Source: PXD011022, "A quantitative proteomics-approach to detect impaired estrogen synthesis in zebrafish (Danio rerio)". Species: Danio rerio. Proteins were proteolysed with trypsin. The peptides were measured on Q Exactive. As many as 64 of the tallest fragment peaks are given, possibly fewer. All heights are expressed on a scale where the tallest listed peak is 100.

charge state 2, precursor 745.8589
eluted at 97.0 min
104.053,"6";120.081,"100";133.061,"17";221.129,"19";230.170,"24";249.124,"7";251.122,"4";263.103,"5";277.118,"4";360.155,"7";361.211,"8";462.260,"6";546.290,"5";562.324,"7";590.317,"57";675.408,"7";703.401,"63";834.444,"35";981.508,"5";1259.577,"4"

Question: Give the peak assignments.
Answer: 133.06 y(1) +N; 361.21 b(1) +[TMT6plex]-M; 462.26 b(2) +T; 590.32 b(3) +Q; 703.40 b(4) +I; 834.44 b(5) +M; 981.51 b(6) +F; 263.10 y(2)-NH3; 562.32 a(3); 675.41 a(4); 221.13 int(TF-CO); 249.12 int(TF); 277.12 int(FE); 104.05 immonium M; 120.08 immonium F; 230.17 intact tag

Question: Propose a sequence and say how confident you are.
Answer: [TMT6plex]-MTQIMFETFN
Reliability: very high
Runners-up: none found

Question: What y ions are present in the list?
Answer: y1.

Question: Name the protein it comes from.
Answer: Actin, cytoplasmic 1 (actba, Q7ZVI7), residues 119 to 128 (not unique: other genes encoding it, 7).

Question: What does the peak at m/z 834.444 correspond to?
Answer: For m/z 834.444, the assignment is b(5): the first 5 residues (MTQIM), charge 1+.